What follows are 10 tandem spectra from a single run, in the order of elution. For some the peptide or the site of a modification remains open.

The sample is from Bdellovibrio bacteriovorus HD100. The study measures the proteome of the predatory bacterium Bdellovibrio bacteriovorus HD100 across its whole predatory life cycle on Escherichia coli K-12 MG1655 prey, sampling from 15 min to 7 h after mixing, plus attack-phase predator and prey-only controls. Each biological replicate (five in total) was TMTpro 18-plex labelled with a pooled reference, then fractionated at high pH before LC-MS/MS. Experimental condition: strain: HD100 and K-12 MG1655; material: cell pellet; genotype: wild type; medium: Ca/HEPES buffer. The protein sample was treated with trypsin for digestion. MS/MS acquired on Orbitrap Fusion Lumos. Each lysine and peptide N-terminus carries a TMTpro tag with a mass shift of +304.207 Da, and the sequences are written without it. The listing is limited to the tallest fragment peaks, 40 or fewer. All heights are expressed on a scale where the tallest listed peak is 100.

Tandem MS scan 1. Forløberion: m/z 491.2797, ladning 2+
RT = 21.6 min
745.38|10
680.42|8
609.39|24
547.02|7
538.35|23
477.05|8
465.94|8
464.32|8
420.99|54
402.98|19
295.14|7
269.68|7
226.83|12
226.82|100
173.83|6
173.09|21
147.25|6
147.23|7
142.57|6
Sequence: no peptide assigned

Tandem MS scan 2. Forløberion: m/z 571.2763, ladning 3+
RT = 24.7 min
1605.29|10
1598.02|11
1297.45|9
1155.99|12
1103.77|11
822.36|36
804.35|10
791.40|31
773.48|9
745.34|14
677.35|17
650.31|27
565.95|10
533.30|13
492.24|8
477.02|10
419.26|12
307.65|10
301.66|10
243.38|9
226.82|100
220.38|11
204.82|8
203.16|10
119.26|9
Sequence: NNSGNVGDGTTTDR (confidence 99%)
Peak identities:
419.26,b1+
492.24,y4+
533.30,b2+
650.31,y6+
677.35,b4+
791.40,b5+
804.35,y8-H2O+
822.36,y8+

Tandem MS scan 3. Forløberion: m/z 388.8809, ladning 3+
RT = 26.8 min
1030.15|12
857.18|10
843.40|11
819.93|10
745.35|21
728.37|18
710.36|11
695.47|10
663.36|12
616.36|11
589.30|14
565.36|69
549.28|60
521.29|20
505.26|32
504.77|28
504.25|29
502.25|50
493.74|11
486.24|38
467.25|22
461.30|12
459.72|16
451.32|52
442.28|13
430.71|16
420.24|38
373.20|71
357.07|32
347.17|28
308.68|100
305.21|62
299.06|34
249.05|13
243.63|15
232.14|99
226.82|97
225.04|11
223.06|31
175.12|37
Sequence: DELRDGR (confidence 85%); else another sequence or form (confidence 15%)
Peak identities:
175.12,y1+
232.14,y2+
243.63,y4-NH3++
305.21,tag ion
308.68,y5++
347.17,y3+
373.20,y6++
420.24,b1+
467.25,b5++
486.24,y4-NH3+
521.29,a2+
549.28,b2+
728.37,y6-NH3+

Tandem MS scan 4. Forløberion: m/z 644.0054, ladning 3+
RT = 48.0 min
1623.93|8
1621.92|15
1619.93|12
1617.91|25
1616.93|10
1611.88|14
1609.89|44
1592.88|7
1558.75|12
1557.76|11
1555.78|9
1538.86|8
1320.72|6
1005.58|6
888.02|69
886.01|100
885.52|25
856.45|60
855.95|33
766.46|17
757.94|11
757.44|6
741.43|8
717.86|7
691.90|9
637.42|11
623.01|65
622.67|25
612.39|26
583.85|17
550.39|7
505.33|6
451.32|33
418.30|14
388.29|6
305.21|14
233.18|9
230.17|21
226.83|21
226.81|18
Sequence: unassigned

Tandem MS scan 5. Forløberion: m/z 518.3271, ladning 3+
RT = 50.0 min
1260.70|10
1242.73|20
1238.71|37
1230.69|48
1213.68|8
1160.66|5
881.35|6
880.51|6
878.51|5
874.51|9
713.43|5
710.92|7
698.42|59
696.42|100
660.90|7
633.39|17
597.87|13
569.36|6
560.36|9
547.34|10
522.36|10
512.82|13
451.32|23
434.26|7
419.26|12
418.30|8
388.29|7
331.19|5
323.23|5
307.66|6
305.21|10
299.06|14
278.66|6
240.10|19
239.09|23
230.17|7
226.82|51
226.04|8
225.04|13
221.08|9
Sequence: ESAKLGALR (confidence 75%); else another sequence or form (confidence 25%)
Peak identities:
305.21,tag ion
434.26,b1+
512.82,b4++
560.36,y8++
569.36,b5++
597.87,b6++
633.39,b7++

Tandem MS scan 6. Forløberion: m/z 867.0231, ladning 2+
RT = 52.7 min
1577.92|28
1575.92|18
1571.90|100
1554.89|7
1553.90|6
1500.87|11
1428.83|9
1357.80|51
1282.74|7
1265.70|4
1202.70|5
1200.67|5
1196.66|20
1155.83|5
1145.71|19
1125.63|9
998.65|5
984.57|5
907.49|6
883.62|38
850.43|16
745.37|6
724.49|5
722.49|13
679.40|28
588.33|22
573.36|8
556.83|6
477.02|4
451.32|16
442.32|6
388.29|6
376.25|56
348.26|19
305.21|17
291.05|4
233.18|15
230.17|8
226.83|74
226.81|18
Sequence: APDFDKK (confidence 99%)
Peak identities:
305.21,tag ion
348.26,a1+
376.25,b1+
451.32,y1+
573.36,y4++
588.33,b3+
679.40,y6++
850.43,b5+
883.62,y2+
907.49,internal-PDFDK
998.65,y3+
1145.71,y4+
1265.70,b6-NH3+
1282.74,b6+
1357.80,y6+

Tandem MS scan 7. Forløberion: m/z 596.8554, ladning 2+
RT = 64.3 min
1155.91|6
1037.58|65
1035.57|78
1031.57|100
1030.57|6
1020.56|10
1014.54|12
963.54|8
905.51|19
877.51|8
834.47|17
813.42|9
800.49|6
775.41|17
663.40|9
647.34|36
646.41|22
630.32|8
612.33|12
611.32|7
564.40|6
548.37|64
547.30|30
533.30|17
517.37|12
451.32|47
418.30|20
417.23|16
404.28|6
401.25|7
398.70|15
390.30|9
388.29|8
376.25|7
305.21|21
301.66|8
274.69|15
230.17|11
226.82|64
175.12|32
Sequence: IVEMGAIR (confidence 85%); else another sequence or form (confidence 15%)
Peak identities:
175.12,y1+
305.21,tag ion
390.30,a1+
418.30,b1+
517.37,b2+
547.30,y5+
646.41,b3+
775.41,y7+
834.47,b5+
877.51,a6+
905.51,b6+

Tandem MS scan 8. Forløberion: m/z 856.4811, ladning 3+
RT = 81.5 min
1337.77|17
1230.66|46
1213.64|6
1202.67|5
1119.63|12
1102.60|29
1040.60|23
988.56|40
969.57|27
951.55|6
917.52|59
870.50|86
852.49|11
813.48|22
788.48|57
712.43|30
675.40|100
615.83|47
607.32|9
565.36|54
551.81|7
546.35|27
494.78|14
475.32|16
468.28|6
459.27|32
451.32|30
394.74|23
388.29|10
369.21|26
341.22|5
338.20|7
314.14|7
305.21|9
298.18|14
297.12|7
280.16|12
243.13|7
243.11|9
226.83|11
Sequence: GLAELEANQPSLAVGTFNK (confidence 99%)
Peak identities:
243.11,internal-NQ
243.13,internal-EL
280.16,internal-PSL-H2O
298.18,internal-PSL
305.21,tag ion
314.14,internal-ANQ
341.22,internal-LAVG
369.21,internal-PSLA
451.32,y1+
468.28,internal-PSLAV
475.32,b2+
546.35,b3+
565.36,y2+
675.40,b4+
712.43,y3+
788.48,b5+
813.48,y4+
852.49,y5-H2O+
870.50,y5+
917.52,b6+
951.55,y6-H2O+
969.57,y6+
988.56,b7+
1040.60,y7+
1102.60,b8+
1202.67,a9+
1213.64,b9-NH3+
1230.66,b9+
1337.77,y10+

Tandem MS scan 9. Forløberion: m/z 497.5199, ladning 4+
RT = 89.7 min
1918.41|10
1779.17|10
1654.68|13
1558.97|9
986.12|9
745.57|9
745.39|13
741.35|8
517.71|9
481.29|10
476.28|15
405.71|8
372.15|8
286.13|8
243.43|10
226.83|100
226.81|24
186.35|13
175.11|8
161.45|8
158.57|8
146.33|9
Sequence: unidentified

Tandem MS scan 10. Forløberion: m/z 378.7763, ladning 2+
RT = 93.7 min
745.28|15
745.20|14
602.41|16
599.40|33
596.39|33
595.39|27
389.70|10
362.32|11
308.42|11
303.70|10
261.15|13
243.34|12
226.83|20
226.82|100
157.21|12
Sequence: unknown